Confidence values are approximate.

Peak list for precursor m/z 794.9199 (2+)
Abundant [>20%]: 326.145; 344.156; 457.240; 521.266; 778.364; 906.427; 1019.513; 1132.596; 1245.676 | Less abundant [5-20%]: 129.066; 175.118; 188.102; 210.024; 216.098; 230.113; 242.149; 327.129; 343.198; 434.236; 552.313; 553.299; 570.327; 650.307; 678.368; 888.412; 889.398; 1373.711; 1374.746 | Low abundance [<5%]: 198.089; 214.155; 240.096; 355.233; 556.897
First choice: NTQLLLQQESGTTR (99%)
Precursor mass error: +2.3 ppm; From protein: methylmalonyl-CoA mutase (RAM_04660, A0A9R0NRR2); Position in protein: 386-399; Taxon: Amycolatopsis mediterranei; Observed mass: 1587.825 Da; Order taken from the database: N1-T2, G11-T13
Labelled peaks: 175.118 (y1), 188.102 (a2), 198.089 (b2-18), 214.155 (int QL-28), 216.098 (b2), 230.113 (int TQ), 242.149 (int QL), 326.145 (b3-18), 327.129 (b3-17), 343.198 (int TQL), 344.156 (b3), 355.233 (int QLL), 434.236 (y4), 457.240 (b4), 521.266 (y5), 552.313 (b5-18), 553.299 (b5-17), 570.327 (b5), 650.307 (y6), 678.368 (y12-18^2), 778.364 (y7), 888.412 (y8-18), 889.398 (y8-17), 906.427 (y8), 1019.513 (y9), 1132.596 (y10), 1245.676 (y11)

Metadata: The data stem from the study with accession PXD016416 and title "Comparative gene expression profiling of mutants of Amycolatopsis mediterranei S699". Sample origin: Amycolatopsis mediterranei S699. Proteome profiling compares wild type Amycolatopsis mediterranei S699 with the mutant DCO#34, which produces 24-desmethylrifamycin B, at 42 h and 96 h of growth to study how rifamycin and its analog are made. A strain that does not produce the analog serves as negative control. Experimental condition: material: cells. Enzyme used for proteolysis: trypsin. Recorded on Q Exactive.